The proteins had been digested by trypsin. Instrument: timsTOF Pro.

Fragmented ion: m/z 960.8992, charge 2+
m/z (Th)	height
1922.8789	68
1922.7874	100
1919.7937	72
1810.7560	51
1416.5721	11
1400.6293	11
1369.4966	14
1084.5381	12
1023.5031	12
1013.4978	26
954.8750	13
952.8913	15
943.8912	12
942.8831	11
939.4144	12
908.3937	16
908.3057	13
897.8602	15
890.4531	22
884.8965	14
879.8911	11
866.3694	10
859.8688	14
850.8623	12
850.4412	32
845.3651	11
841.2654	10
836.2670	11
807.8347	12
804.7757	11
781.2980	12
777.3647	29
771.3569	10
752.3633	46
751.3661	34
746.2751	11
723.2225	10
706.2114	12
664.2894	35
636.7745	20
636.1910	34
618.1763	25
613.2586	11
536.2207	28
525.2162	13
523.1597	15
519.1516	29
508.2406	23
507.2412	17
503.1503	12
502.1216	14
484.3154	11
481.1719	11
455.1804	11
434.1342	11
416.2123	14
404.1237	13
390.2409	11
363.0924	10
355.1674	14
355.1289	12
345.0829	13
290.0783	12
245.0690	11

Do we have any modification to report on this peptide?
Affirmative: carbamidomethylation on C3.

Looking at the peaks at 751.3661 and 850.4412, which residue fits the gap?
The interval measures 99.0751 and matches valine (V), residue mass 99.0684.

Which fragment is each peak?
b3-H2O 345.0829, b3 363.0924, internal C(cam)TGD 434.1342, b5-H2O 503.1503, y5 507.2412, b6-H2O 618.1763, b6 636.1910, b7 723.2225, y7 751.3661, y16-NH3(2+) 771.3569, y8 850.4412, y17-H2O(2+) 850.8623, y17(2+) 859.8688, b10 908.3057, y9 1013.4978, y10 1084.5381, y14 1400.6293

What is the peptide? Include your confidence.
{"DSC(cam)TGDSGGAYVLMDGSTK": "almost certain"}